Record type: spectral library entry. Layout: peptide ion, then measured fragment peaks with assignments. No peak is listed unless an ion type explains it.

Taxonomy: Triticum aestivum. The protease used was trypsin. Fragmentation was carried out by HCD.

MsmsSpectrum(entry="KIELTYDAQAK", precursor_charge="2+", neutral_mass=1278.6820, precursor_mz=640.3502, peak_mz=[129.103,130.087,136.076,147.113,214.191,215.141,218.150,225.162,242.184,243.135,346.210,417.246,532.273,695.340,796.385,863.448,909.472,1020.501,1021.489,1038.510,1151.595], int=[1000,90,150,165,57,70,119,45,62,48,47,168,86,91,179,59,151,59,59,280,117], label=["y1-H2O","y1-NH3","Imm-Y","y1","a2","int(LT)","y2","b2-NH3","b2","int(IE)","y3","y4","y5","y6","y7","b7","y8","y9-H2O","y9-NH3","y9","y10"])
Match probability: 99%

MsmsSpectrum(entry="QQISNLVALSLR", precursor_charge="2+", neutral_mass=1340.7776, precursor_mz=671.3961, peak_mz=[171.114,173.128,175.120,201.124,239.114,240.098,257.125,353.181,559.359,658.428,662.394,667.345,771.511,885.559,972.586,1085.674], int=[135,140,571,145,427,390,237,186,465,488,533,195,281,277,1000,762], label=["int(VA)","int(IS-CO)","y1","int(IS)","b2-H2O","b2-NH3","b2","b3-NH3","y5","y6","precursor-H2O 2+","b6-NH3","y7","y8","y9","y10"])
Match probability: 99%